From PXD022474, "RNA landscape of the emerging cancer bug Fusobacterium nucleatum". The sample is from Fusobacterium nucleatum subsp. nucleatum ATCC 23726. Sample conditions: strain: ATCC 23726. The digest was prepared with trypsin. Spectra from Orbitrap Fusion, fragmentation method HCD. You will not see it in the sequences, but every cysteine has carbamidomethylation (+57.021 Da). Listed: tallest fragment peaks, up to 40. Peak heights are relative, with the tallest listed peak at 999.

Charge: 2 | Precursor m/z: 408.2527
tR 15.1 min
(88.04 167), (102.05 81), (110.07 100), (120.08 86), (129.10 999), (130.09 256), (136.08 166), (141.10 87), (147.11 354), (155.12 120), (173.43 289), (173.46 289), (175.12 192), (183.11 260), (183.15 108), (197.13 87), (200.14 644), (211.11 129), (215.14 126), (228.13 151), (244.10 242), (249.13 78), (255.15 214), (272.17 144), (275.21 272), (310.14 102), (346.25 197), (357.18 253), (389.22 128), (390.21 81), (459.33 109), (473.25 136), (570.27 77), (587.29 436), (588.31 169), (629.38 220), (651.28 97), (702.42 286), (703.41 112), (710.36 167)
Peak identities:
ion	m/z
y1 +K	147.11
y2 +K	275.21
y3 +A	346.25
y4 +I	459.33
y6 +NE	702.42
b2 +IN	228.13
b3 +E	357.18
y1-H2O	129.10
y1-NH3	130.09
b2-NH3	211.11
a2	200.14
Imm-E	102.05
Likeliest peptide: INEIAKK
Estimated confidence: 99%
PTMs: none
Calculated monoisotopic mass: 814.4913 Da
Share of listed intensity explained: 45%
Backbone bonds with an ion: 6 of 6
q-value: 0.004
From protein: DegT/DnrJ/EryC1/StrS aminotransferase family protein (degT, D5RFH1)
Residues: 150-156
Protein's organism: Fusobacterium nucleatum